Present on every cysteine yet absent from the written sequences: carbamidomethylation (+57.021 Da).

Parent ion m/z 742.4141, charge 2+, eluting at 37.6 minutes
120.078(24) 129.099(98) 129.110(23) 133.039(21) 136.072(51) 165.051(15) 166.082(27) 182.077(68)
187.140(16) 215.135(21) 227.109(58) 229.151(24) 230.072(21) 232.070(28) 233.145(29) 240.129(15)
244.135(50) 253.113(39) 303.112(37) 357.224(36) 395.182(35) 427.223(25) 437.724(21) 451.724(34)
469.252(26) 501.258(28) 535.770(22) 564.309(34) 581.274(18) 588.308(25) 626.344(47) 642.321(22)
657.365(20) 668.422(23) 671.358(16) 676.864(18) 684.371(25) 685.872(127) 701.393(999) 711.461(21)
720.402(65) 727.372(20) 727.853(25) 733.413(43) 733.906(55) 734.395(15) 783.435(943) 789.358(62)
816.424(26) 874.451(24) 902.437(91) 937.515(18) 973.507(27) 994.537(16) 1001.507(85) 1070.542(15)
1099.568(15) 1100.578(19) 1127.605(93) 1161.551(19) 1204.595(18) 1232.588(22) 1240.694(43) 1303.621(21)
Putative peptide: SRLPTIDPNTRTL, probability 99%
Elemental formula: C63H110N20O21
Monoisotopic mass: 1482.8154 Da
Error: -1.2 ppm
Intensity explained: 60%
Bond coverage: 7 of 12
Source protein: GTP-binding protein 4 (GTPBP4, Q9BZE4)
Protein positions: 159-171
Observed mass: 1482.814 Da
Residues the ladder does not order: S1-R2, P4-I6, P8-N9, T10-R11
Peaks accounted for: 357.224 -> b3; 469.252 -> int PNTR; 564.309 -> y10(2+); 626.344 -> b11(2+); 668.422 -> b6; 676.864 -> b12(2+); 684.371 -> y6-NH3; 701.393 -> y6; 733.413 -> parent-H2O(2+); 733.906 -> parent-NH3(2+); 783.435 -> b7; 816.424 -> y7; 994.537 -> b9; 1127.605 -> y10; 1240.694 -> y11

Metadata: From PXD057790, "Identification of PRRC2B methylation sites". Taxon: Homo sapiens. Digestion enzyme: chymotrypsin. Fragmentation was carried out by HCD, with Q Exactive as the instrument.